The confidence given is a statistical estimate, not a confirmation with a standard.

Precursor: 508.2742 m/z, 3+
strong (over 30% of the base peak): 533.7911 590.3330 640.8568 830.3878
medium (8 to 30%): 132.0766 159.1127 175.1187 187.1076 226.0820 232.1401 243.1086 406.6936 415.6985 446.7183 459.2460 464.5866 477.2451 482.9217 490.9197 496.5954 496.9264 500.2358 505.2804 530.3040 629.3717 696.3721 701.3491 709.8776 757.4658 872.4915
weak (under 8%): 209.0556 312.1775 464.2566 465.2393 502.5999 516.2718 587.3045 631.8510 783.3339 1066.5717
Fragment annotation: y1 at 175.1187, y4 at 530.3040, y5 at 629.3717, y6 at 757.4658, y7 at 872.4915, y8++ at 505.2804, y9 at 1066.5717, y9++ at 533.7911, y10++ at 590.3330, y11++ at 640.8568, b2 at 243.1086, y11-H2O++ at 631.8510, y12-NH3++ at 696.3721, b2-NH3 at 226.0820, precursor-NH3+++ at 502.5999
Ranking:
* NQTIGHDKVNQLR [99%]
Modifications: none
Molecular formula: C63H107N23O21
Calculated monoisotopic mass: 1521.8012 Da
Precursor error: -0.3 ppm
Explained intensity: 51%
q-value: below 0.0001

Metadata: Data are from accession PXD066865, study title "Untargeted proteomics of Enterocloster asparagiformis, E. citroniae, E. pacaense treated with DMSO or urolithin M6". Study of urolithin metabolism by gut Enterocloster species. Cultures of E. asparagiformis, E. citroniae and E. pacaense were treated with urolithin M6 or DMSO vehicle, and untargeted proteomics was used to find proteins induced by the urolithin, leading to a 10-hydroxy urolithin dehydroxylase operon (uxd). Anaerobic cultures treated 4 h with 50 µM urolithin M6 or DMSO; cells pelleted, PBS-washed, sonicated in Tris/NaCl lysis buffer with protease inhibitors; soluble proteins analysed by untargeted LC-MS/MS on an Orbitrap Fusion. Experimental condition: material: cell lysate; treatment: vehicle (DMSO); time: 4 h. Protease: trypsin. The measurements were made on Orbitrap Fusion.